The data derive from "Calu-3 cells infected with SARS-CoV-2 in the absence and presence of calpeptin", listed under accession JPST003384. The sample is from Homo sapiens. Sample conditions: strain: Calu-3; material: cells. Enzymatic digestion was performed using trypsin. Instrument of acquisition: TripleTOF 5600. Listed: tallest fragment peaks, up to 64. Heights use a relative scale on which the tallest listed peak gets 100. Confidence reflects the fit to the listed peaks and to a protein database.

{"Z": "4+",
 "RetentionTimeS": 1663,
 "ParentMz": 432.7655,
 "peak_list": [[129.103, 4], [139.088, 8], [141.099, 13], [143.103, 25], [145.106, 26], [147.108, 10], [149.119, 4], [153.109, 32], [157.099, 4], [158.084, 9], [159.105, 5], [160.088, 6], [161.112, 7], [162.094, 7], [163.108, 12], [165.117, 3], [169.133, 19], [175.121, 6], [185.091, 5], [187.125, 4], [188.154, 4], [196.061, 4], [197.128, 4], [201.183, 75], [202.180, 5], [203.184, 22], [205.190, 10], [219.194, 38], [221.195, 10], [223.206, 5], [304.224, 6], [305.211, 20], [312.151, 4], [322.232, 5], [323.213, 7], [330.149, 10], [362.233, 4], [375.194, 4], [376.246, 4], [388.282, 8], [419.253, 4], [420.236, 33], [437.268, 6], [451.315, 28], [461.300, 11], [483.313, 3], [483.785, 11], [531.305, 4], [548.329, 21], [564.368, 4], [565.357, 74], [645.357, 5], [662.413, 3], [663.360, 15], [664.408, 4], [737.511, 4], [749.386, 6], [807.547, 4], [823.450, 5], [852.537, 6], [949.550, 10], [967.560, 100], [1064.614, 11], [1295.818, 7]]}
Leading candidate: (itraq8)-DK(itraq8)DPVNK(itraq8) (confidence 99%)
Mods: an iTRAQ 8-plex tag on the N-terminus, an iTRAQ 8-plex tag on K2 and an iTRAQ 8-plex tag on K7
Molecular formula: C55[13C]21H130N19[15N]3O22
Precursor mass error: -1.0 ppm
Explained intensity: 37%
Bond coverage: 6 of 6
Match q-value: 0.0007
Protein: Small ribosomal subunit protein eS25 (RPS25, P62851)
Location: 19-25
Precursor neutral mass: 1727.033 Da
Identified fragments: 451.32 is y1; 565.36 is y2; 420.24 is b1; 852.54 is b2; 967.56 is b3; 1064.61 is b4; 548.33 is y2-NH3; 949.55 is b3-H2O; 312.15 is int DPV; 305.21 is tag ion